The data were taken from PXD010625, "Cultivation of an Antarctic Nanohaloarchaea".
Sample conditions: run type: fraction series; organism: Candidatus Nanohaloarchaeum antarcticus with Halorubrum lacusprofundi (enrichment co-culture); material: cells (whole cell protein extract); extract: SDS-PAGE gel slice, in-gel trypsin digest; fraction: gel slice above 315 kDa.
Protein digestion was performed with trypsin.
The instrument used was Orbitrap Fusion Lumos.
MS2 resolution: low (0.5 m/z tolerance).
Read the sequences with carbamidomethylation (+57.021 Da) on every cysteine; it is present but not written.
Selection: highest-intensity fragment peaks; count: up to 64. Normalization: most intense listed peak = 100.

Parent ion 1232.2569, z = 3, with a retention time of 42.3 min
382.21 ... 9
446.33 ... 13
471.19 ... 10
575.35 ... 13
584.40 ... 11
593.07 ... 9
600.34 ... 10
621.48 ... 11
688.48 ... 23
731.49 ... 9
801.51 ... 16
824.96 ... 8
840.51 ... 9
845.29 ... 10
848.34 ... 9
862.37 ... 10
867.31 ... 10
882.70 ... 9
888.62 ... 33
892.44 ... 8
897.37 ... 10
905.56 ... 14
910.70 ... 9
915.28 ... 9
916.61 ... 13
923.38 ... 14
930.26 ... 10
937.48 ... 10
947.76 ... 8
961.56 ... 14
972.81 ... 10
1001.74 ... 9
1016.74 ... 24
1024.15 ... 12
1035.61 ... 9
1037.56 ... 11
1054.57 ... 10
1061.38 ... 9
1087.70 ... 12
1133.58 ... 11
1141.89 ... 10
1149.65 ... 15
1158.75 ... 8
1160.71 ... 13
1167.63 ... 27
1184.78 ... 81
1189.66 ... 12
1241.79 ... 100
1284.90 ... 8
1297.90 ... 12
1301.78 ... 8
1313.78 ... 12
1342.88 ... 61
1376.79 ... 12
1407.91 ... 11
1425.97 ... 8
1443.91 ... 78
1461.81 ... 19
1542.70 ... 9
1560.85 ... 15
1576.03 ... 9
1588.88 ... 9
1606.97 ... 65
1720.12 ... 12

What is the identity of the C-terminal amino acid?
Arginine [R].

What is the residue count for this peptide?
Peptide length = 35 residues.

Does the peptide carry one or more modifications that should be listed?
Yes. Modification entry: oxidation on M14.

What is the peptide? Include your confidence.
* EGNVAEGPGENIFM(ox)VNDGEIYTTGPAQSILEGITR (confident)

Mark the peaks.
382.21: b4-18
446.33: y4
575.35: y5
593.07: y11^2
600.34: b6
621.48: y12^2
688.48: y6
801.51: y7
888.62: y8
1016.74: y9
1037.56: b11-17
1054.57: b11
1087.70: y10
1149.65: b12-18
1167.63: b12
1184.78: y11
1241.79: y12
1342.88: y13
1443.91: y14
1461.81: b14
1542.70: b15-18
1560.85: b15
1606.97: y15
1720.12: y16

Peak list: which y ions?
y4, y5, y6, y7, y8, y9, y10, y11, y12, y13, y14, y15 and y16.